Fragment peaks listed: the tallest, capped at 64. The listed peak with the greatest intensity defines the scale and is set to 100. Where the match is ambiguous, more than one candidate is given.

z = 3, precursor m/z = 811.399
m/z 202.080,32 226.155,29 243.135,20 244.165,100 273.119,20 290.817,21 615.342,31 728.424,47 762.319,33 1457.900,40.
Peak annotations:
| m/z | ion |
|---|---|
| 244.165 | y2 +PK |
| 615.342 | y5 +EEL |
| 728.424 | y6 +I |
| 202.080 | b2 +SN |
| 273.119 | b3 +A |
| 226.155 | y2-H2O |
| 243.135 | int(EL) |
Likeliest peptide: SNAEADAVDLM[Oxidation]SELEIIEELPK, about even, 60%

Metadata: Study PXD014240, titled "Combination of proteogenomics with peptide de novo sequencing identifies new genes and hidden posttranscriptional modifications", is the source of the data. The biological source of the sample is Sordaria macrospora. Recorded for this sample: strain: R19027 (wild type); genotype: wild type; genome: PRJNA391581; material: mycelium; time: 7 days; medium: BMM liquid medium; method: trypsin digestion, pH 8. Proteins were digested with trypsin.